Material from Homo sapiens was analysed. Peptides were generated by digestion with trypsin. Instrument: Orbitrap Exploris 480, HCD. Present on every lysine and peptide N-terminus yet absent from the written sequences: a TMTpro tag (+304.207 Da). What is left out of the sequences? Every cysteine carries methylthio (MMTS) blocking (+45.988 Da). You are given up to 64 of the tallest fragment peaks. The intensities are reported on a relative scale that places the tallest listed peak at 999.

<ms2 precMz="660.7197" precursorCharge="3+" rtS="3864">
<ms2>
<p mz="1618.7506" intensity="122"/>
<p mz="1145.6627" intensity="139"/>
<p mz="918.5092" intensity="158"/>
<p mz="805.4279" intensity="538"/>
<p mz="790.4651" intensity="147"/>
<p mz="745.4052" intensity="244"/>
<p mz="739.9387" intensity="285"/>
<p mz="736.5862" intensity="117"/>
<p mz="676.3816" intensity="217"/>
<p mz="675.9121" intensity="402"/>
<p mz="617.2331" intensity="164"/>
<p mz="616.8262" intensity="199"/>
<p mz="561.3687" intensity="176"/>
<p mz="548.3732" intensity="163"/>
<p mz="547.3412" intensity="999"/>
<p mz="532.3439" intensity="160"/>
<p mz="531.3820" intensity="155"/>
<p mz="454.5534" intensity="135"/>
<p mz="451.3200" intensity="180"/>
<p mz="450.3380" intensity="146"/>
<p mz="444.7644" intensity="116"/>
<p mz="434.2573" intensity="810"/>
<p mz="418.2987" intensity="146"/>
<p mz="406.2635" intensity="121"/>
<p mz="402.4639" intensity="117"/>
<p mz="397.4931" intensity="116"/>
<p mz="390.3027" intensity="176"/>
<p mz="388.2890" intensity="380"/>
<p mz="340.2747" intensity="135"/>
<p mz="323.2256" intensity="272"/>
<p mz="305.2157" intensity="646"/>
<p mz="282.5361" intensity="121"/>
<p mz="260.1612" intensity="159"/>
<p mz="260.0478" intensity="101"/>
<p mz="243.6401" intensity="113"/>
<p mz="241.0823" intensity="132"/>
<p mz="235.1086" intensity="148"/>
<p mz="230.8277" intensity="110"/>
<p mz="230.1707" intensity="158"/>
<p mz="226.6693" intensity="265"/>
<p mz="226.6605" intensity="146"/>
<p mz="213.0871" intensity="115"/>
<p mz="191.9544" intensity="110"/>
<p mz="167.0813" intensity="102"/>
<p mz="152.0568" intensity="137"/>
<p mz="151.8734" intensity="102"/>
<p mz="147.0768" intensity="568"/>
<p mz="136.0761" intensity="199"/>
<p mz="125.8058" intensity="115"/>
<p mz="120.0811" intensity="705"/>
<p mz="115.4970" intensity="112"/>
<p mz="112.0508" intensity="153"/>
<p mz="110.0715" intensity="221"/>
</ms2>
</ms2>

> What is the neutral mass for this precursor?
Result 1979.137 Da; calc: (m/z − 1.00728) × 3.

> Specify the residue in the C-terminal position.
Glutamine [Q].

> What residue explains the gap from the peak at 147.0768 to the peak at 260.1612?
Between the peaks lies a gap of 113.0844, matching leucine or isoleucine (L/I), for which the residue mass is 113.0841.

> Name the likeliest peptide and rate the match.
EIEELKQELIQ
How sure: very high, 99%

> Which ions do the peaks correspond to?
147.0768,y1
260.1612,y2
305.2157,tag ion
406.2635,a1
434.2573,b1
547.3412,b2
675.9121,b6^2
676.3816,b3
739.9387,b7^2
805.4279,b4
918.5092,b5

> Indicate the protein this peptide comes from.
Aminoacyl tRNA synthase complex-interacting multifunctional protein 1 (AIMP1, Q12904), residues 58 to 68.